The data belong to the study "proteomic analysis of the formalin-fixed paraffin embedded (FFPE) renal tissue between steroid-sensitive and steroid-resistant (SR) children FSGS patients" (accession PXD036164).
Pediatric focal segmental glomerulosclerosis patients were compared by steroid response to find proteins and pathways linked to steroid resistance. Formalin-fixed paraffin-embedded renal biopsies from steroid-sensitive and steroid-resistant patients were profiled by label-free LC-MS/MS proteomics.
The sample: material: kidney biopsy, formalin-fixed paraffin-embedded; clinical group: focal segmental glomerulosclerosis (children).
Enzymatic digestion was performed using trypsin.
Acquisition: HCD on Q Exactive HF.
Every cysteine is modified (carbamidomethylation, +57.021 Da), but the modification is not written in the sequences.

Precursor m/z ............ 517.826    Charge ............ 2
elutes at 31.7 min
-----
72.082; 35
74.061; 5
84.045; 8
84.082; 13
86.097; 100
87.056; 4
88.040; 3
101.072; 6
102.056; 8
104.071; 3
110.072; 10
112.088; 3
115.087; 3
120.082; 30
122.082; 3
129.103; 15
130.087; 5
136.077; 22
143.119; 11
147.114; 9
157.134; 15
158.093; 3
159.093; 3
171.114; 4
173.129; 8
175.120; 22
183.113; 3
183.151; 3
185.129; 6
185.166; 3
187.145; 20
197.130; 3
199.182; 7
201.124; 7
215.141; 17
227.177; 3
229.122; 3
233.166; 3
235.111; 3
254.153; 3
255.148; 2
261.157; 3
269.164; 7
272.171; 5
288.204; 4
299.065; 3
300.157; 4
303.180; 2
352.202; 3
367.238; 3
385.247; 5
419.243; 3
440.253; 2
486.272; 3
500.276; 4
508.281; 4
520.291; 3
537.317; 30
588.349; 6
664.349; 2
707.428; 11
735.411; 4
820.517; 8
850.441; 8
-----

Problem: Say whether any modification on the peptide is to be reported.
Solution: No modifications to list.

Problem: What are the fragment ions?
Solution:
175.120,y1 +R
288.204,y2 +I
508.281,y4 +YG
707.428,y6 +KA
820.517,y7 +I
215.141,b2 +TL
158.093,y1-NH3
197.130,b2-H2O
74.061,a1
187.145,a2
84.082,imm K-NH3
86.097,imm L/I
112.088,imm R-NH3
136.077,imm Y

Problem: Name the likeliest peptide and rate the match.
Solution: TLIKAYGIR [98%]

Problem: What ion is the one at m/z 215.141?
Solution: The m/z 215.141 peak is b2, meaning the first 2 residues (TL), charge 1+.

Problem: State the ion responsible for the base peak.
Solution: m/z 86.097 is assigned as imm L/I, that is, the immonium ion of leucine or isoleucine.